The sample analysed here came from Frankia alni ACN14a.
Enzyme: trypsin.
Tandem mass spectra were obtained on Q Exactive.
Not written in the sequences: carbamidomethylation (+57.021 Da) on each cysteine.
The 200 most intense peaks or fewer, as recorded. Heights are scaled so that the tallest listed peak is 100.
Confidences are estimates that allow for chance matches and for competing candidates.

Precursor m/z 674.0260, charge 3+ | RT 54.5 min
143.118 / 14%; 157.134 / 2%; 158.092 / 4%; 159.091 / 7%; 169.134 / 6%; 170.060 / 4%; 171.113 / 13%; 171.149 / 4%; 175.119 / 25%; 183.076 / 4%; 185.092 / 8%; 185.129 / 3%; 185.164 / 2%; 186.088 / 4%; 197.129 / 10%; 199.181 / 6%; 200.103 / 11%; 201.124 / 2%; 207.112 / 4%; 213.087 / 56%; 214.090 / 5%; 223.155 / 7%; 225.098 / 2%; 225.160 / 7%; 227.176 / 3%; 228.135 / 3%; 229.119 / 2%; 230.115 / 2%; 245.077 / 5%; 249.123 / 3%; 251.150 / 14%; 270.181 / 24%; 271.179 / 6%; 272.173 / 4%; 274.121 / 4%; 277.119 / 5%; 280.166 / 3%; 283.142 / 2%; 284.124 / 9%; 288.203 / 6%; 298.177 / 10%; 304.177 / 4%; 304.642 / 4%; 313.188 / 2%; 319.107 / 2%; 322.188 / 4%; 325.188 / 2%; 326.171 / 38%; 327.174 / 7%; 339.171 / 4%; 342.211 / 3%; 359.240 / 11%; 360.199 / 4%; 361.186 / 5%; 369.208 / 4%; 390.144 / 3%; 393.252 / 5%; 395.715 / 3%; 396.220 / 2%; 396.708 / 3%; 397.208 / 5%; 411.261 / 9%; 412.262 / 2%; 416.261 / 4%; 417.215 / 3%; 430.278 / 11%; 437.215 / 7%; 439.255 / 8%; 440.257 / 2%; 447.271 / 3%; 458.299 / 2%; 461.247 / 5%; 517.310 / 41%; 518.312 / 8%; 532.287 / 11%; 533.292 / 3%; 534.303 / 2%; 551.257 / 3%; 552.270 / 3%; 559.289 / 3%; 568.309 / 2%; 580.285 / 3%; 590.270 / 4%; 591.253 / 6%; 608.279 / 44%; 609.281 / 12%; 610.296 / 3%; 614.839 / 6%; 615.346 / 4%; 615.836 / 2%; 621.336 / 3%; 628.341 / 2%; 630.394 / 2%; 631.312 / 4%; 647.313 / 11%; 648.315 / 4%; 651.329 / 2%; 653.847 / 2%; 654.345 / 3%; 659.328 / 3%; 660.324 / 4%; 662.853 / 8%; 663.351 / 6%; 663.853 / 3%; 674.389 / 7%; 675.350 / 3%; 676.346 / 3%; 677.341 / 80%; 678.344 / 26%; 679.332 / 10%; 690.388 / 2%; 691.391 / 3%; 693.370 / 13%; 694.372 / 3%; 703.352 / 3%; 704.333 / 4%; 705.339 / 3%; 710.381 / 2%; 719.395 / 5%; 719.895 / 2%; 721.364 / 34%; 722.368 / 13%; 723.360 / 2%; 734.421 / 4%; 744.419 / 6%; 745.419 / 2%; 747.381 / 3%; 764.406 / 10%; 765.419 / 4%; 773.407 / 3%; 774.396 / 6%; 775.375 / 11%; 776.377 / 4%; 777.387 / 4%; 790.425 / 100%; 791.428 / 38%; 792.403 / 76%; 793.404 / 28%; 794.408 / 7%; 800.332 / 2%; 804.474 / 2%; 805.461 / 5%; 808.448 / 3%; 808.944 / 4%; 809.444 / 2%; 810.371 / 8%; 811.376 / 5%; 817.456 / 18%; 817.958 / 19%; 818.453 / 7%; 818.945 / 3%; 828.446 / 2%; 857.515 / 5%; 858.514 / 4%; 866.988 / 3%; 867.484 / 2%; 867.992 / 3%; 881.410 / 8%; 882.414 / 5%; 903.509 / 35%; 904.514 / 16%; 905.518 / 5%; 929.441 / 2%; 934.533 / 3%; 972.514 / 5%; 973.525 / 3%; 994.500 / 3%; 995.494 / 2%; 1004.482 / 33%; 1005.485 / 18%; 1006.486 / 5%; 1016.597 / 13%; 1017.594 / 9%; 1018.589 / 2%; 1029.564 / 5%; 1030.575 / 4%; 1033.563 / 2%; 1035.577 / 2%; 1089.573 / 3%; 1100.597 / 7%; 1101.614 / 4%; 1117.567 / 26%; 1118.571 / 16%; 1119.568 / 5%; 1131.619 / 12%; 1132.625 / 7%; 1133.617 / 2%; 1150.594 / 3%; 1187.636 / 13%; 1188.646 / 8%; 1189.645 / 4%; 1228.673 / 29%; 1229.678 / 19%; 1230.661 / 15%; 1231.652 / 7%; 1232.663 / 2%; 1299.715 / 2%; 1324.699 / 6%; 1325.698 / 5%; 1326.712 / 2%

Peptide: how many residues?
Its length is 19 residues.

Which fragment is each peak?
175.119 y1 +R; 288.203 y2 +L; 359.240 y3 +A; 430.278 y4 +A; 517.310 y5 +S; 677.341 y6 +C; 339.171 y6++; 790.425 y7 +L; 395.715 y7++; 903.509 y8 +I; 1016.597 y9 +L; 1131.619 y10 +D; 1228.673 y11 +P; 614.839 y11++; 1299.715 y12 +A; 628.341 y18+++; 251.150 b2 +HL; 322.188 b3 +A; 437.215 b4 +D; 551.257 b5 +N; 608.279 b6 +G; 304.642 b6++; 721.364 b7 +L; 361.186 b7++; 792.403 b8 +A; 396.708 b8++; 1004.482 b10 +PD; 1117.567 b11 +L; 559.289 b11++; 158.092 y1-NH3; 271.179 y2-NH3; 342.211 y3-NH3; 659.328 y6-H2O; 304.177 b3-H2O; 590.270 b6-H2O; 591.253 b6-NH3; 703.352 b7-H2O; 704.333 b7-NH3; 774.396 b8-H2O; 775.375 b8-NH3; 223.155 a2; 580.285 a6; 693.370 a7; 764.406 a8; 1089.573 a11; 143.118 internal GL-CO; 157.134 internal LA-CO; 171.113 internal GL; 185.092 internal PD-CO; 185.129 internal LA; 199.181 internal LI-CO; 201.124 internal DL-CO; 213.087 internal PD; 227.176 internal LI; 229.119 internal DL; 230.115 internal SAA; 274.121 internal LC; 284.124 internal APD; 319.107 internal CSA; 326.171 internal PDL; 390.144 internal CSAA; 397.208 internal LAPD; 439.255 internal PDLI; 214.090 internal PD isotope; 327.174 internal PDL isotope; 396.220 y7++ isotope; 440.257 internal PDLI isotope; 518.312 y5 isotope; 609.281 b6 isotope; 615.346 y11++ isotope; 678.344 y6 isotope; 694.372 a7 isotope; 705.339 b7-NH3 isotope; 722.368 b7 isotope; 776.377 b8-NH3 isotope; 791.428 y7 isotope; 793.404 b8 isotope; 794.408 b8 2nd isotope; 904.514 y8 isotope; 905.518 y8 2nd isotope; 1005.485 b10 isotope; 1006.486 b10 2nd isotope; 1017.594 y9 isotope; 1018.589 y9 2nd isotope; 1118.571 b11 isotope; 1119.568 b11 2nd isotope; 1132.625 y10 isotope; 1229.678 y11 isotope

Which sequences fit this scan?
- HLADNGLAPDLILCSAALR | 99%
Probable second peptide in the scan: GQQDLALFEIGR/2 at m/z 673.86, with 186.088 b2; 621.336 y5; 734.421 y6; 805.461 y7; 1033.563 y9